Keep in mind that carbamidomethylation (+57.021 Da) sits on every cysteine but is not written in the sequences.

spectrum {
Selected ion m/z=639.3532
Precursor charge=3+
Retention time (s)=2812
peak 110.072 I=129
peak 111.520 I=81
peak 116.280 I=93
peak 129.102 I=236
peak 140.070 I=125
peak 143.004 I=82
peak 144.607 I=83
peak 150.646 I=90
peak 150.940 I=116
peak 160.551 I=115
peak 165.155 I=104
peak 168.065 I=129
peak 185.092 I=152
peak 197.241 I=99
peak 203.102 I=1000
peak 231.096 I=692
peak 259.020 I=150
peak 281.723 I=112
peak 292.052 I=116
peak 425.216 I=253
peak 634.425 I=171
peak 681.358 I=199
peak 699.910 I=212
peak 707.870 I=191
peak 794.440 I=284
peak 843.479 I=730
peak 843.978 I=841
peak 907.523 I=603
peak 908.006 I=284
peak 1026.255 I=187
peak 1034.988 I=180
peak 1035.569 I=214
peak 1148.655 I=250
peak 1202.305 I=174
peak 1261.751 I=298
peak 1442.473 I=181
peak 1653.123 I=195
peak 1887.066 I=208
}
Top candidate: TESTVHLIQLLENYKK
Confidence: confident, 99%
Mods: none
Mass error: -1.9 ppm
Intensity explained: 66%
Measured neutral mass: 1915.038 Da
Peaks accounted for: 203.102 (a2), 843.978 (y14²⁺ iso1), 843.479 (y14²⁺), 231.096 (b2), 907.523 (y7), 1261.751 (y10), 794.440 (y6), 908.006 (y15²⁺), 425.216 (int STVH), 1148.655 (y9), 129.102 (y1-H2O), 1035.569 (y8), 699.910 (y11²⁺), 681.358 (y5), 110.072 (H immonium)

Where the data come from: Biological source: Homo sapiens. The fragmentation method was HCD.